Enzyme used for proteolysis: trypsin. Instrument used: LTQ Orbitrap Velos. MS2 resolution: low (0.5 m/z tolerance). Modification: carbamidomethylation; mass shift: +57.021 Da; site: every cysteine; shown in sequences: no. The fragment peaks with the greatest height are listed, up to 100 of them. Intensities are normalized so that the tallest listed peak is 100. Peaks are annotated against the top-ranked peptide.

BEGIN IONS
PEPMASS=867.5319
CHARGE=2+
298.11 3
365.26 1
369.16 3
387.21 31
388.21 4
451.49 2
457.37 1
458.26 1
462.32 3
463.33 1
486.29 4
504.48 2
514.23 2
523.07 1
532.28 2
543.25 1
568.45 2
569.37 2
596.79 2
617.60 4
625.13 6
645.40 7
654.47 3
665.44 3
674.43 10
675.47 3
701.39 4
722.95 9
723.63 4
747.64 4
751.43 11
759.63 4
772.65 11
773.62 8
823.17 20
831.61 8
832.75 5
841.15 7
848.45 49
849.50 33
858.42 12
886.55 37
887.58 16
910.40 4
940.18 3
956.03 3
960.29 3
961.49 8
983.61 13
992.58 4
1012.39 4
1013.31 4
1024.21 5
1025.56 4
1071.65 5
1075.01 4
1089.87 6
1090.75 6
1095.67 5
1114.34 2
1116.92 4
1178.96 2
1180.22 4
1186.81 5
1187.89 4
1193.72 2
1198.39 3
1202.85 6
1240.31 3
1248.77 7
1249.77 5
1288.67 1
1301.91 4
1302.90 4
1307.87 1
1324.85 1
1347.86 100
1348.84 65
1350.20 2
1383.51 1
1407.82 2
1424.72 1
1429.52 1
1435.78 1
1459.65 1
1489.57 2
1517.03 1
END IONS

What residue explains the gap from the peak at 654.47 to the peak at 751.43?
The step is 96.96; proline (P) has residue mass 97.05 and matches it.

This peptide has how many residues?
The peptide has 17 residues.

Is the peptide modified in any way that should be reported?
No modification to report.

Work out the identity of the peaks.
387.21 y4; 486.29 y5 +V; 654.47 y7 +PA; 751.43 y8 +P; 848.45 y9 +P; 961.49 y10 +L; 1202.85 y12 +LK; 1301.91 y13 +V; 532.28 b5; 645.40 b6 +L; 886.55 b8 +KL; 983.61 b9 +P; 1248.77 b12 +PPA; 1347.86 b13 +V; 674.43 b13(2+); 722.95 b14(2+) +P; 772.65 b15(2+) +V; 823.17 b16(2+) +T; 369.16 y4-18; 1071.65 y11-18; 858.42 p-18(2+); 388.21 y4 13C; 849.50 y9 13C; 887.58 b8 13C; 1249.77 b12 13C; 1302.90 y13 13C; 1348.84 b13 13C

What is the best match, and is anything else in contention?
LYGVVLKLPPPAVPVTA
Probability correct: 99%
Other possibilities: nothing close

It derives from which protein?
Flowering time control protein FPA (FPA, Q8LPQ9), residues 554 to 570; number of other genes with the same peptide: 4.